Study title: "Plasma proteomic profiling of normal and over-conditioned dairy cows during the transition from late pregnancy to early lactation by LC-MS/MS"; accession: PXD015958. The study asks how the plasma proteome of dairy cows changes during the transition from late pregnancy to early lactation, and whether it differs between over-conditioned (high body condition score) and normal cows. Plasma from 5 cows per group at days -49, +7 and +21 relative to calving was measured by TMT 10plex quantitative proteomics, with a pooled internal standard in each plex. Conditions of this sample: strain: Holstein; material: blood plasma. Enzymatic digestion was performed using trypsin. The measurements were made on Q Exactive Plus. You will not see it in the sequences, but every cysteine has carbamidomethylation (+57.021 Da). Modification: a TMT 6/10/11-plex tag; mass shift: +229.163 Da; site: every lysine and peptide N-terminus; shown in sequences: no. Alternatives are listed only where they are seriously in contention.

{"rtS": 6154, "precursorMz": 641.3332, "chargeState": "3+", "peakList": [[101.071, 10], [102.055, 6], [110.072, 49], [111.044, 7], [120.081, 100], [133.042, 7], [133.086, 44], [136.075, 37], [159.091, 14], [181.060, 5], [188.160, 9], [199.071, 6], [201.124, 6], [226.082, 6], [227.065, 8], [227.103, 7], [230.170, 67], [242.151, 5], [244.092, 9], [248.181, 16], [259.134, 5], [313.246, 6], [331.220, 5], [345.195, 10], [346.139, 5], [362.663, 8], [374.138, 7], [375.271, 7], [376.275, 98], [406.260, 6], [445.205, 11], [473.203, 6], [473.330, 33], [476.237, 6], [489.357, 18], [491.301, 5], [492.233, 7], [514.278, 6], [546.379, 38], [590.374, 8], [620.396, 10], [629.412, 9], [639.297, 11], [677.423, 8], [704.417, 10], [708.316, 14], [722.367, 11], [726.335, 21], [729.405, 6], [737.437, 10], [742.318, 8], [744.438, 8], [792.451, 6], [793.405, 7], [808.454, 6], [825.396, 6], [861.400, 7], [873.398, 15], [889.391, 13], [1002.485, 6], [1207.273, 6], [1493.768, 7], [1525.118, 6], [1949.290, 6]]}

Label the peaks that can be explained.
y1 at 376.275, y2 at 489.357, y3 at 546.379, b1 at 345.195, b2 at 476.237, b3 at 639.297, b4 at 726.335, b5 at 873.398, y4-CH4SO at 629.412, y5-CH4SO at 744.438, b4-H2O at 708.316, int. LQ at 242.151, int. QD at 244.092, Q immonium at 101.071, F immonium at 120.081, Y immonium at 136.075, whole tag at 230.170

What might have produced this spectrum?
1) DMYSFLQDM[+15.9949]GLK, probability 85%
2) DM[+15.9949]YSFLQDMGLK, probability 15%
The peaks do not settle the modification site.

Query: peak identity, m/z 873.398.
Assignment for m/z 873.398: b5, i.e. the first 5 residues (DMYSF), charge 1+.

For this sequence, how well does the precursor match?
The mass error is +2.4 ppm, as the calculated m/z is 641.3316.